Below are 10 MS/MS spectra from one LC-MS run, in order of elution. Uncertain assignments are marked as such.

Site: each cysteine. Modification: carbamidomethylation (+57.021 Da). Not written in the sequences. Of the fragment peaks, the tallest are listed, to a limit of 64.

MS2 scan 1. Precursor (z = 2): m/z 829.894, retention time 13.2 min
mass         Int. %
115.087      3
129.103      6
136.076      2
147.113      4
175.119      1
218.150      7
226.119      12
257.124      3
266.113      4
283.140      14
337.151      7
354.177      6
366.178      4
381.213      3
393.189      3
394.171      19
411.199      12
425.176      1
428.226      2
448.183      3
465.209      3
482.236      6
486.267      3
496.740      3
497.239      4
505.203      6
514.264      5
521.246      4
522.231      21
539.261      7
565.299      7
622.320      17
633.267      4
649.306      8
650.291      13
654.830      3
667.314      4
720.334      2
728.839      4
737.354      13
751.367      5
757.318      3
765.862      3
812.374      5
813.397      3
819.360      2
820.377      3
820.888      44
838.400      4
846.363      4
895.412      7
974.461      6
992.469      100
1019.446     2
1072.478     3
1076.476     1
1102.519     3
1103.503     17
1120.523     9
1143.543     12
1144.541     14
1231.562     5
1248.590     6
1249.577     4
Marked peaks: 129.10 (y1-H2O), 136.08 (imm Y), 147.11 (y1), 218.15 (y2), 226.12 (internal-PQ), 257.12 (internal-QQ), 266.11 (b3-NH3), 283.14 (b3), 354.18 (internal-PQQ), 381.21 (y3), 393.19 (b4-H2O), 394.17 (b4-NH3), 411.20 (b4), 482.24 (internal-PQQQ), 496.74 (y10++), 521.25 (b5-H2O), 522.23 (b5-NH3), 539.26 (b5), 565.30 (y5), 622.32 (y6), 649.31 (b6-H2O), 650.29 (b6-NH3), 667.31 (b6), 728.84 (y14-NH3++), 737.35 (y14++), 751.37 (y7), 765.86 (y15++), 820.38 (y8-H2O), 820.89 (precursor-H2O++), 838.40 (y8), 895.41 (y9), 974.46 (y10-H2O), 992.47 (y10), 1019.45 (b10-H2O), 1076.48 (b11-H2O), 1102.52 (y11-H2O), 1103.50 (y11-NH3), 1120.52 (y11), 1231.56 (y12-NH3), 1248.59 (y12)
Possible peptides:
* QGPQQQPGSEGPSYAK: 0.99
Order not fixed by the main ion series: P12-S13

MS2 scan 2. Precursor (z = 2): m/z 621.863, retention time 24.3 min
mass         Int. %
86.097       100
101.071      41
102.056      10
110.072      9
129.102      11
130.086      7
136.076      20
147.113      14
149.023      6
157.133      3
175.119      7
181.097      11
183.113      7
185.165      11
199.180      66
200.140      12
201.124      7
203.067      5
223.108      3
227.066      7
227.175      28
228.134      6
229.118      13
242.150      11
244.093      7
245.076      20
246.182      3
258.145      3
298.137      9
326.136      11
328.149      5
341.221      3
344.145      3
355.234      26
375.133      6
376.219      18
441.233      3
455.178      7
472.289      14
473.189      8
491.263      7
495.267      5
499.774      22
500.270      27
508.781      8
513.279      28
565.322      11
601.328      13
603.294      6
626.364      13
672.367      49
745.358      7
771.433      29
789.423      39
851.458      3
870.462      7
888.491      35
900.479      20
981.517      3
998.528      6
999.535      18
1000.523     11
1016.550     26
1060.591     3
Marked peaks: 86.10 (imm L/I), 101.07 (imm Q), 110.07 (imm H), 129.10 (y1-H2O), 130.09 (y1-NH3), 136.08 (imm Y), 147.11 (y1), 199.18 (a2), 200.14 (internal-QV-CO), 227.18 (b2), 228.13 (internal-QV), 242.15 (internal-LQ), 258.15 (y2-NH3), 341.22 (internal-LQV), 355.23 (b3), 376.22 (y3), 495.27 (y4-H2O), 499.77 (y8-H2O++), 500.27 (y8-NH3++), 508.78 (y8++), 513.28 (y4), 565.32 (y9++), 626.36 (y5), 789.42 (y6), 888.49 (y7), 999.54 (y8-NH3), 1016.55 (y8)
Possible peptides:
* LLQVYIHTQK: 0.99
Order not fixed by the main ion series: T8-Q9

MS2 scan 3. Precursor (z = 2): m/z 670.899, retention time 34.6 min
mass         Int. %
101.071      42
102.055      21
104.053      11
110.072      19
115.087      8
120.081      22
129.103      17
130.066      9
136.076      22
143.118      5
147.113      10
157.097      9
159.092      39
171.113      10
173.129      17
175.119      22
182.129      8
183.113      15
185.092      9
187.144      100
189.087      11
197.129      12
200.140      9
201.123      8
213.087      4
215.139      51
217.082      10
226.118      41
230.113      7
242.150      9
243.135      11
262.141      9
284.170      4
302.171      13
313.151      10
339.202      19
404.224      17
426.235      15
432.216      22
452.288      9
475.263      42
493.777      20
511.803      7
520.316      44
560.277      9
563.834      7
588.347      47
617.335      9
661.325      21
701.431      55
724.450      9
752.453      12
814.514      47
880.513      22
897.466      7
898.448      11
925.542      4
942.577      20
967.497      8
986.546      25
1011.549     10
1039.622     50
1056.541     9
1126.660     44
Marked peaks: 101.07 (imm Q), 157.10 (internal-SP-CO), 173.13 (internal-IS-CO), 175.12 (y1), 183.11 (internal-IS-H2O), 185.09 (internal-SP), 187.14 (a2), 197.13 (b2-H2O), 201.12 (internal-IS), 215.14 (b2), 226.12 (internal-PQ), 230.11 (internal-TQ), 242.15 (internal-QL), 302.17 (b3), 313.15 (internal-SPQ), 339.20 (internal-PQL), 404.22 (y3), 426.24 (internal-ISPQ), 452.29 (internal-PQLL), 475.26 (y4), 511.80 (y9-NH3++), 520.32 (y9++), 563.83 (y10++), 588.35 (y5), 701.43 (y6), 814.51 (y7), 925.54 (y8-NH3), 942.58 (y8), 1039.62 (y9), 1126.66 (y10)
Possible peptides:
* TISPQLLLATQR: 0.99
Order not fixed by the main ion series: T1-I2, T10-Q11

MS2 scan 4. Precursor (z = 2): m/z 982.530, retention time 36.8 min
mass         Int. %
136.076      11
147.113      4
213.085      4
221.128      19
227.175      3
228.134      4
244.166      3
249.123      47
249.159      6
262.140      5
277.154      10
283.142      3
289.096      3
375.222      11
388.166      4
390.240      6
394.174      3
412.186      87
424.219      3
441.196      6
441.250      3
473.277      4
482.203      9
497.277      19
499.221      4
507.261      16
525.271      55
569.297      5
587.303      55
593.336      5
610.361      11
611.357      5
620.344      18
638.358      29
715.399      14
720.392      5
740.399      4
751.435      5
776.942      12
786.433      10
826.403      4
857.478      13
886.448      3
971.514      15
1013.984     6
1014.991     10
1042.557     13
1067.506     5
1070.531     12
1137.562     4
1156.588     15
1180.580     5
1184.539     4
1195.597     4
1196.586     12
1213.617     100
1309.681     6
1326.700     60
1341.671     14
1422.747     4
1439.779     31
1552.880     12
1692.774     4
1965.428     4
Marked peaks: 136.08 (imm Y), 147.11 (y1), 213.09 (internal-PD), 221.13 (a2), 227.18 (internal-LL), 249.12 (b2), 249.16 (internal-YL-CO), 262.14 (y2), 277.15 (internal-YL), 375.22 (y3), 390.24 (internal-YLL), 394.17 (b3-H2O), 412.19 (b3), 424.22 (internal-FYL), 441.20 (internal-PDLD), 497.28 (a4), 507.26 (b4-H2O), 525.27 (b4), 569.30 (y5-H2O), 587.30 (y5), 610.36 (a5), 620.34 (b5-H2O), 638.36 (b5), 715.40 (y6), 720.39 (y14++), 751.44 (b6), 776.94 (y15++), 786.43 (y7), 857.48 (y8), 971.51 (y9), 1042.56 (y10), 1156.59 (y11), 1195.60 (y12-H2O), 1196.59 (y12-NH3), 1213.62 (y12), 1309.68 (y13-NH3), 1326.70 (y13), 1422.75 (y14-NH3), 1439.78 (y14), 1552.88 (y15)
Possible peptides:
* TFYLLIGNANAAKPDLDK: 0.99
Order not fixed by the main ion series: T1-F2, P14-D15

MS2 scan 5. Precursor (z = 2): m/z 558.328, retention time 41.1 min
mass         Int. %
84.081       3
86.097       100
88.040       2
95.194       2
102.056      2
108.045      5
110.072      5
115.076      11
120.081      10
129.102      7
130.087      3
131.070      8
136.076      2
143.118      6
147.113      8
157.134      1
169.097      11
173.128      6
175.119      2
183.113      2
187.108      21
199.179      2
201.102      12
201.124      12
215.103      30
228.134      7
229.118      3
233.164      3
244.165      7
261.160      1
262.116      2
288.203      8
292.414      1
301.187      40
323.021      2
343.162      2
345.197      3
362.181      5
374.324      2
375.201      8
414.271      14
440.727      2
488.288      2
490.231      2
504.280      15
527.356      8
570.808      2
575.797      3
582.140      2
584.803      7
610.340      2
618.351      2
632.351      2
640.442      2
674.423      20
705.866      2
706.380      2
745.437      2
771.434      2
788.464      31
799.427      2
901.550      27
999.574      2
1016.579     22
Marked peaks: 84.08 (imm K-NH3), 86.10 (imm L/I), 88.04 (imm D), 120.08 (imm F), 129.10 (y1-H2O), 130.09 (y1-NH3), 147.11 (y1), 187.11 (a2), 201.12 (internal-DL-CO), 215.10 (b2), 228.13 (internal-LN), 229.12 (internal-DL), 233.16 (internal-FL-CO), 244.17 (y2), 261.16 (internal-FL), 262.12 (internal-NF), 301.19 (y3), 343.16 (internal-DLN), 375.20 (internal-LNF), 414.27 (y4), 488.29 (internal-LNFL), 490.23 (internal-DLNF), 527.36 (y5), 674.42 (y6), 771.43 (y7-NH3), 788.46 (y7), 901.55 (y8), 1016.58 (y9)
Possible peptides:
* VDLNFLIGPK: 0.99
Order not fixed by the main ion series: none

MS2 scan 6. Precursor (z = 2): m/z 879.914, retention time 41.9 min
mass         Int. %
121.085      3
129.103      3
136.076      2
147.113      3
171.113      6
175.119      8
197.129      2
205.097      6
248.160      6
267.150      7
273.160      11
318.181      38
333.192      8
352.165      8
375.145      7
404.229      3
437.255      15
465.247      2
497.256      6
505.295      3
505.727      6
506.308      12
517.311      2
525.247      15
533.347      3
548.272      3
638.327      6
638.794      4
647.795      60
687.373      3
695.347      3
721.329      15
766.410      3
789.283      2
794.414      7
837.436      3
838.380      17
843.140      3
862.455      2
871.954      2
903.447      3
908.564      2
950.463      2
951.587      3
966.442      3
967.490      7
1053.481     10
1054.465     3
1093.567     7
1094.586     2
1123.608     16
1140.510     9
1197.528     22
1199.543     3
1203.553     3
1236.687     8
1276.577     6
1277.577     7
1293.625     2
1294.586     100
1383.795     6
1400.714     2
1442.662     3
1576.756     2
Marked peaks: 171.11 (b2), 175.12 (y1), 205.10 (internal-GF), 318.18 (b3), 352.17 (internal-GFF), 437.26 (a4), 465.25 (b4), 506.31 (y4), 638.79 (y12-H2O++), 647.80 (y12++), 721.33 (y13++), 838.38 (y7), 903.45 (b9-H2O), 966.44 (y8), 1053.48 (y9), 1140.51 (y10), 1197.53 (y11), 1276.58 (y12-H2O), 1277.58 (y12-H2O isotope), 1294.59 (y12)
Possible peptides:
* IGFFPGSSQGCDAFLR: 0.99
Order not fixed by the main ion series: I1-G2, G10-D12, A13-L15

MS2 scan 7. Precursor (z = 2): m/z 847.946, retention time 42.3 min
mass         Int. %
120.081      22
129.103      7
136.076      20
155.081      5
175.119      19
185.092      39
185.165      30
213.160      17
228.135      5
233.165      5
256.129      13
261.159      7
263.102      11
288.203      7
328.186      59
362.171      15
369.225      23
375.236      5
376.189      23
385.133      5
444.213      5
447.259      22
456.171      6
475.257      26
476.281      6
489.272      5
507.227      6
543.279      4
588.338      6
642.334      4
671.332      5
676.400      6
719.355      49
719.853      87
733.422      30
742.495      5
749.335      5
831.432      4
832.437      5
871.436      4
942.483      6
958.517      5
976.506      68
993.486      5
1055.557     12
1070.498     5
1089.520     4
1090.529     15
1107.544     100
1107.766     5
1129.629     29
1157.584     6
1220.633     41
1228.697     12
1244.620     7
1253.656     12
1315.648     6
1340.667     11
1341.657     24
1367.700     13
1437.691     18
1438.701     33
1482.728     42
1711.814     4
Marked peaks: 120.08 (imm F), 175.12 (y1), 185.17 (a2), 213.16 (b2), 233.17 (internal-FL-CO), 261.16 (internal-FL), 263.10 (internal-DF), 288.20 (y2), 328.19 (b3), 362.17 (internal-VDF), 375.24 (y3), 376.19 (internal-DFL), 447.26 (a4), 475.26 (b4), 476.28 (y4), 507.23 (internal-DFLM), 588.34 (b5), 676.40 (y6), 733.42 (y7), 976.51 (y9), 1090.53 (y10-NH3), 1107.54 (y10), 1220.63 (y11), 1367.70 (y12), 1482.73 (y13)
Possible peptides:
* IVDFLMENGSITSIR: 0.99
Order not fixed by the main ion series: I1-V2, E7-N8, S10-I11

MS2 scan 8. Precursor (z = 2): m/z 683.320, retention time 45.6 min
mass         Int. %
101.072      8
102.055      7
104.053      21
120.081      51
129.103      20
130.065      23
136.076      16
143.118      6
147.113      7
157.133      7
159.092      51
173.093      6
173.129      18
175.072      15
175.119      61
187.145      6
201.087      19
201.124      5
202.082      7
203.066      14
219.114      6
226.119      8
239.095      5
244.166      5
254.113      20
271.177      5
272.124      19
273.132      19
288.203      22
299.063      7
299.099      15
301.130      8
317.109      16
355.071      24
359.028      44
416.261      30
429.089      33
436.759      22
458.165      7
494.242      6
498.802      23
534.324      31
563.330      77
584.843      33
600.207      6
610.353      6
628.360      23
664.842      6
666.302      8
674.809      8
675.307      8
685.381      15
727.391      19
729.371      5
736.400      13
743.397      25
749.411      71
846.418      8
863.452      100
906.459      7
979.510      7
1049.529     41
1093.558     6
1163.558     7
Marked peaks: 101.07 (imm Q), 120.08 (imm F), 159.09 (imm W), 175.07 (a2), 175.12 (y1), 202.08 (internal-SN), 203.07 (b2), 271.18 (y2-NH3), 273.13 (internal-NW-CO), 288.20 (y2), 299.10 (b3-H2O), 301.13 (internal-NW), 317.11 (b3), 416.26 (y3), 563.33 (y4), 600.21 (b5-NH3), 674.81 (precursor-NH3++), 675.31 (precursor-NH3++ isotope), 749.41 (y5), 846.42 (y6-NH3), 863.45 (y6), 1049.53 (y7)
Possible peptides:
* DSNWNWFQLR: 0.99
Order not fixed by the main ion series: D1-S2

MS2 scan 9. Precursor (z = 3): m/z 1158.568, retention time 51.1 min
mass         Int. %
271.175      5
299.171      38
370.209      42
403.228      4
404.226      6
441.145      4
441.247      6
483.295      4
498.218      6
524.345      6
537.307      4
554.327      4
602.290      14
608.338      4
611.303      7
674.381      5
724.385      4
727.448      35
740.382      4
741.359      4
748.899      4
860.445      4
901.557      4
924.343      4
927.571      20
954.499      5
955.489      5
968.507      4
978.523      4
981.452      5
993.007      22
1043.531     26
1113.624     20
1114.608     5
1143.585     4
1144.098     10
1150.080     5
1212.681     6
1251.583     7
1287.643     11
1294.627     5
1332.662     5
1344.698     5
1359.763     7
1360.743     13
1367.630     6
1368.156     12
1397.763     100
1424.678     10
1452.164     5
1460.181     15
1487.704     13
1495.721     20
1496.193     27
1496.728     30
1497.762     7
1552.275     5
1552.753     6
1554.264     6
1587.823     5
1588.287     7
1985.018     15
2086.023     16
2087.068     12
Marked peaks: 271.18 (a3), 299.17 (b3), 370.21 (b4), 404.23 (y3), 483.30 (b5), 537.31 (b6-NH3), 554.33 (b6), 608.34 (b7-NH3), 727.45 (y6), 927.57 (y8), 993.01 (y17++), 1043.53 (y18++), 1113.62 (y10), 1143.59 (y20++), 1212.68 (y11), 1287.64 (y22++), 1359.76 (y12), 1367.63 (y23++), 1424.68 (y24++), 1460.18 (y25++), 1495.72 (y26++), 1552.28 (y27++), 1985.02 (y17), 2086.02 (y18)
Possible peptides:
* NALAIAANCCQSITPDEFHFVADSLPLLTQR selected as M+1: 0.75
* NALAIAAN[Deamidated]CCQSITPDEFHFVADSLPLLTQR: 0.15
Deamidation and a 13C precursor both add about 1 Da.

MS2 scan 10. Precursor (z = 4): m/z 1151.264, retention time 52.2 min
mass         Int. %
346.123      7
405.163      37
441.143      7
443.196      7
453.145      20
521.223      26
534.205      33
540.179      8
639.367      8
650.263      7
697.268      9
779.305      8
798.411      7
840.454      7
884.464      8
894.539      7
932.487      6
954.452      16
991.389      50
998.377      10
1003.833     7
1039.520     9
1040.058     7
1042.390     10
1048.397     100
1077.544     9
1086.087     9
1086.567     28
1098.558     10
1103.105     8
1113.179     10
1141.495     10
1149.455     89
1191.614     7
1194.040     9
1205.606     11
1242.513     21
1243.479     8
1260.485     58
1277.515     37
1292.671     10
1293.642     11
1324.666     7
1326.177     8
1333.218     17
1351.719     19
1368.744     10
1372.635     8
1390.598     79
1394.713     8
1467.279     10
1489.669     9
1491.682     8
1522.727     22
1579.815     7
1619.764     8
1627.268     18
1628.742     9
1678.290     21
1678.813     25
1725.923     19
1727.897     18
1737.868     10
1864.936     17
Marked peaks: 346.12 (internal-SEE), 453.15 (internal-CEY), 521.22 (y5), 540.18 (internal-CEYS), 650.26 (y6), 779.31 (y7), 991.39 (y9), 1149.46 (y11), 1260.49 (y12-NH3), 1277.52 (y12), 1390.60 (y13), 1489.67 (y14)
Possible peptides:
* [Carbamyl]-MICEYSEEVTPIAVEM[Oxidation]TQHLAMTFNQVIQTGPDEEGSDDK: 0.25
* [Carbamyl]-MICEYSEEVTPIAVEMTQHLAM[Oxidation]TFNQVIQTGPDEEGSDDK: 0.25
* [Carbamyl]-M[Oxidation]ICEYSEEVTPIAVEMTQHLAMTFNQVIQTGPDEEGSDDK: 0.05
These differ only in where the modification sits.

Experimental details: The biological material was derived from Homo sapiens. Conditions of this sample: run type: fraction series; strain: Hep3B; material: cells; health: hepatocellular carcinoma; method: Q Exactive, data-dependent LC-MS/MS; fraction: fraction 16. The technique used to fragment the peptides was HCD.